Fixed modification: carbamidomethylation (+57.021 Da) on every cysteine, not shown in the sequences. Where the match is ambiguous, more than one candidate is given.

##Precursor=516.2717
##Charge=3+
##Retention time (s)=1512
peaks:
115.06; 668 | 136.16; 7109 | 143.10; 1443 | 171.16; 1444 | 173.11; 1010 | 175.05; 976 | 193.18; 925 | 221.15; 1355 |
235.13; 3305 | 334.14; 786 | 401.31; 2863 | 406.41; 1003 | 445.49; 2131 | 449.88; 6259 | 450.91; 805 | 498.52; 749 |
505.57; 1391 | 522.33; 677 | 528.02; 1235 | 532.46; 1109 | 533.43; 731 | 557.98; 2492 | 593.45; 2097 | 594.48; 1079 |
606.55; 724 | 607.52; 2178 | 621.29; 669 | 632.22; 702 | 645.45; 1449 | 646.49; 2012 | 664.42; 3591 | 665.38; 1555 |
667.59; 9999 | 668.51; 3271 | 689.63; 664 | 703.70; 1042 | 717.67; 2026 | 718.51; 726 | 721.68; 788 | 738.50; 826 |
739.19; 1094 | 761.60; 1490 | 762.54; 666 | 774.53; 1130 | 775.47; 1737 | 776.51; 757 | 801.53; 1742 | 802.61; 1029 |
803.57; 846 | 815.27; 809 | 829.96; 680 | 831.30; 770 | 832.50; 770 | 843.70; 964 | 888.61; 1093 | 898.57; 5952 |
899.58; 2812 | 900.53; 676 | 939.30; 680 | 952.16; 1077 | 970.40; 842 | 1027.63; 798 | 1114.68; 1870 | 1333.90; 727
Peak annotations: {"immonium Y": 136.16, "a2": 143.10, "b2": 171.16, "y1": 175.05, "b3": 334.14, "y7++": 401.31, "y8++": 449.88, "y9-H2O++": 505.57, "y4": 522.33, "y10++": 557.98, "y5": 593.45, "y5 isotope": 594.48, "y11++": 607.52, "y6-H2O": 646.49, "y6": 664.42, "y6 isotope": 665.38, "y13++": 717.67, "y7": 801.53, "y7 isotope": 802.61, "y8": 898.57, "y8 isotope": 899.58, "y9": 1027.63, "y10": 1114.68}
Best hit: LGYVSEPHAAIAYR [99%]
PTMs: none
Monoisotopic mass: 1545.7940 Da
Precursor error: -0.5 ppm
Cleavages seen: 11 of 13
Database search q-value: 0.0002
From protein: Threonine synthase (thrC, P57289)
Position in protein: 348-361
Measured neutral mass: 1545.793 Da

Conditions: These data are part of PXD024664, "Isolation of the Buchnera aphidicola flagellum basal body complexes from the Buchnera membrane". Species sampled: Buchnera aphidicola str. APS (Acyrthosiphon pisum). Sample conditions: strain: APS (symbiont of Acyrthosiphon pisum); material: Buchnera cells isolated from pea aphids; host: Acyrthosiphon pisum line LSR1, 4th instar. Proteolysis was carried out with trypsin. Spectrometer: Orbitrap Fusion. Fragments were measured at unit resolution, so match them within 0.5 m/z.